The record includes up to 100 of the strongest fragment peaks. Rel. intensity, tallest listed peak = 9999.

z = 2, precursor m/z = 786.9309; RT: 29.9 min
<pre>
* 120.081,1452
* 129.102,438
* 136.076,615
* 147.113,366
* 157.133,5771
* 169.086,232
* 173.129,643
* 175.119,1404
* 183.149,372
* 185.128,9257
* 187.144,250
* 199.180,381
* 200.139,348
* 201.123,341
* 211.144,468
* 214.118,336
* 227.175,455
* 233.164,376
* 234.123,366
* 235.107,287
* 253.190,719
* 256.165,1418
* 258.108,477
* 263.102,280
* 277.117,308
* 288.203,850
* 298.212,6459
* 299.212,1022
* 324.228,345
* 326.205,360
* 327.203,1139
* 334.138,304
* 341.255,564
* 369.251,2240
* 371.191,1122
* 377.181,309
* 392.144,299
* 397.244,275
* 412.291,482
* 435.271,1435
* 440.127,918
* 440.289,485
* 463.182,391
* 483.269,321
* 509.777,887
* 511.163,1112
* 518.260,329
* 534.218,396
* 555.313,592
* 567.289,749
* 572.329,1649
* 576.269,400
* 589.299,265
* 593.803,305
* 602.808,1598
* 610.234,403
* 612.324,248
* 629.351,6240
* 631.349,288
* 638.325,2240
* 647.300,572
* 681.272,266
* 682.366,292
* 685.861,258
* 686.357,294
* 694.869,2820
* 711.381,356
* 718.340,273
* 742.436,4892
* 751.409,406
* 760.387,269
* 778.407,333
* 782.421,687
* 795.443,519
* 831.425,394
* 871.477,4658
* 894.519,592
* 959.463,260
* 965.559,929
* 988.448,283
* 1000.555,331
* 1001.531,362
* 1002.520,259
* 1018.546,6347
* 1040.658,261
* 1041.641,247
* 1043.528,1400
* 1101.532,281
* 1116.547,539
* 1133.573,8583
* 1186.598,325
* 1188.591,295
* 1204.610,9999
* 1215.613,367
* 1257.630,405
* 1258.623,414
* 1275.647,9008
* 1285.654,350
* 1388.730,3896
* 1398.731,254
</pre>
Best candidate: AILAADFEIGHFLR
Probability correct: 0.99
Mods: none
Source protein: Nucleosome assembly protein 1-like 1 (NAP1L1, P55209)
Residues: 318-331
Stretches of unproven order: none
Marked peaks: 120.081 [F immonium]; 157.133 [a2]; 175.119 [y1]; 185.128 [b2]; 199.180 [int(IL-CO)]; 227.175 [int(IL)]; 235.107 [int(DF-CO)]; 256.165 [int(LAA)]; 258.108 [int(AAD)]; 263.102 [int(DF)]; 277.117 [int(FE)]; 288.203 [y2]; 298.212 [b3]; 334.138 [int(ADF)]; 341.255 [a4]; 369.251 [b4]; 371.191 [int(LAAD)]; 392.144 [int(DFE)]; 412.291 [a5]; 435.271 [y3]; 440.289 [b5]; 463.182 [int(ADFE)]; 509.777 [y8++]; 555.313 [b6]; 567.289 [y9++]; 572.329 [y4]; 593.803 [y10-H2O++]; 602.808 [y10++]; 612.324 [y5-NH3]; 629.351 [y5]; 638.325 [y11++]; 685.861 [y12-H2O++]; 686.357 [y12-NH3++]; 694.869 [y12++]; 742.436 [y6]; 751.409 [y13++]; 831.425 [b8]; 871.477 [y7]; 1001.531 [b10]; 1018.546 [y8]; 1116.547 [y9-NH3]; 1133.573 [y9]; 1186.598 [y10-H2O]; 1204.610 [y10]; 1257.630 [y11-H2O]; 1258.623 [y11-NH3]; 1275.647 [y11]; 1285.654 [b12]; 1388.730 [y12]; 1398.731 [b13]

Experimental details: This sample is of Homo sapiens origin. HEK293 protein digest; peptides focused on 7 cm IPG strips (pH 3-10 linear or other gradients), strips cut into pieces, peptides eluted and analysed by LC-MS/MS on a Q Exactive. Sample details: run type: fraction series; strain: HEK293; material: cells; fraction: 09. Fragmented by HCD.